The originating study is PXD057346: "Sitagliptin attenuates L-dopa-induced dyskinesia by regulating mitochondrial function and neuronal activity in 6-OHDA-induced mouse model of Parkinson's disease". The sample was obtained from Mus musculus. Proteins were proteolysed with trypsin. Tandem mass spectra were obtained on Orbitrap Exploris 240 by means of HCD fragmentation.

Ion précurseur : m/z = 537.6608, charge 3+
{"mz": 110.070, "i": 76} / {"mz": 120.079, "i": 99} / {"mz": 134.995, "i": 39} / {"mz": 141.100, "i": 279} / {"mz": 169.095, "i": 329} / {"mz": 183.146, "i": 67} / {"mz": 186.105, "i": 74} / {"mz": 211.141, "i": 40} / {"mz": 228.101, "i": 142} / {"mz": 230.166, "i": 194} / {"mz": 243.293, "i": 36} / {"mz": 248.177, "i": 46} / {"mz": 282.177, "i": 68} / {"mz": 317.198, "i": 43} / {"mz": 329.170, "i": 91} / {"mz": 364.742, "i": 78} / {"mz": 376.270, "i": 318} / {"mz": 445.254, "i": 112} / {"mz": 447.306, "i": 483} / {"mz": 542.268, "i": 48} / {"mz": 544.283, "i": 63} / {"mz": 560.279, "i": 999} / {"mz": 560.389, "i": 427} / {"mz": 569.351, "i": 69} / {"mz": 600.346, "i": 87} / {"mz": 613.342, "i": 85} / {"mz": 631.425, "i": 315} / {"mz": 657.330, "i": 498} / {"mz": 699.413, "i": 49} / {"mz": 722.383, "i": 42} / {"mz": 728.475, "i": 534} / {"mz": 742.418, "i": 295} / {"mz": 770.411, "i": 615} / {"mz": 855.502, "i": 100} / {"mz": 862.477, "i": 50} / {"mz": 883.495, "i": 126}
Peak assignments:
ion	m/z
int PA-28	141.100
int PA	169.095
int PI-28	183.146
int PI	211.141
tag ion	230.166
int IPA	282.177
b1	317.198
y5^2	364.742
y1	376.270
b2	445.254
y2	447.306
b3-18	542.268
b3	560.279
y3	560.389
y4	631.425
b4	657.330
y5	728.475
a5	742.418
b5	770.411
a6	855.502
b6	883.495
Leading candidate: [TMT6plex]-SQDPIIPALAK[TMT6plex] (high, 99%)
Modifications: a TMT 6/10/11-plex tag on the N-terminus and a TMT 6/10/11-plex tag on K11; Elemental formula: C68[13C]8H129N15[15N]2O20; Theoretical neutral mass: 1609.9809 Da; Precursor error: -12.6 ppm; Explained intensity: 85%; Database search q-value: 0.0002; Protein: Microtubule-associated protein 6 (Map6, Q7TSJ2); Position in protein: 808-818; Organism: Mus musculus; Measured neutral mass: 1609.961 Da